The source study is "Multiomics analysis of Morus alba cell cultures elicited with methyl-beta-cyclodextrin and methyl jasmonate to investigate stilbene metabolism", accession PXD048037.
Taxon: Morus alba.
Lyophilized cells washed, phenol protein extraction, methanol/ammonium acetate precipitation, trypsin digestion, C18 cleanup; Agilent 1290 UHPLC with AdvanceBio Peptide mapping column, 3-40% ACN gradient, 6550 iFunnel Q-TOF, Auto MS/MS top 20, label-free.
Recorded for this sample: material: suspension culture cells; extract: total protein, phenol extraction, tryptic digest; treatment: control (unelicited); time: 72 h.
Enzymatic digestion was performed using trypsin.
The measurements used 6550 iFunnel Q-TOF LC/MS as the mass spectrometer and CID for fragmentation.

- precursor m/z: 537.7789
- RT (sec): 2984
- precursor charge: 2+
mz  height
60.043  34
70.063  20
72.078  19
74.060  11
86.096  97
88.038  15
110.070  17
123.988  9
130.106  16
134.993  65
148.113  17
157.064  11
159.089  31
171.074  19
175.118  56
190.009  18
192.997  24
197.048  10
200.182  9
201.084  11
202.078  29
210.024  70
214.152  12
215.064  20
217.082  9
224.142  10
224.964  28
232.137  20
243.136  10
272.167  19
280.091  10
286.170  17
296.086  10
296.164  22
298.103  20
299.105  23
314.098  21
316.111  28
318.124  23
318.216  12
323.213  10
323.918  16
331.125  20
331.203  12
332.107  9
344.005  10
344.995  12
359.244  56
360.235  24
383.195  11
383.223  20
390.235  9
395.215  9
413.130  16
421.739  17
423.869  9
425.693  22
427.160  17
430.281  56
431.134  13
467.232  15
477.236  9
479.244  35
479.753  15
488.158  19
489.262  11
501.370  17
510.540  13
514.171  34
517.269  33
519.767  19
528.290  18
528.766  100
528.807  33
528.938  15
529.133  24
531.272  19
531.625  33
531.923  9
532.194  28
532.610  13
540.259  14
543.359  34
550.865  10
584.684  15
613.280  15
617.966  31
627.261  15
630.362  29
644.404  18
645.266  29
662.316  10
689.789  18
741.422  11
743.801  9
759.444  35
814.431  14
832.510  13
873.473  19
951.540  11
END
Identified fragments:
m/z 175.12: y1
m/z 359.24: y3
m/z 430.28: y4
m/z 543.36: y5
m/z 644.40: y6
m/z 759.44: y7
m/z 215.06: b2
m/z 316.11: b3
m/z 431.13: b4
m/z 532.19: b5
m/z 645.27: b6
m/z 741.42: y7-H2O
m/z 421.74: y8-H2O²⁺
m/z 479.75: y9-NH3²⁺
m/z 298.10: b3-H2O
m/z 413.13: b4-H2O
m/z 514.17: b5-H2O
m/z 627.26: b6-H2O
m/z 528.77: prec-H2O²⁺
m/z 314.10: int(DTD-H2O)
m/z 332.11: int(DTD)
m/z 74.06: T immonium
m/z 86.10: L/I immonium
m/z 88.04: D immonium
First choice: [Acetyl]-GDTDTLAALR (firm, 99%)
Mods: acetylation on the N-terminus
Molecular formula: C44H75N13O18
Error: +7.4 ppm
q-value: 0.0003
Protein match: Putative Xaa-Pro aminopeptidase P (L484_009039, W9RAY7)
Residues: 2-11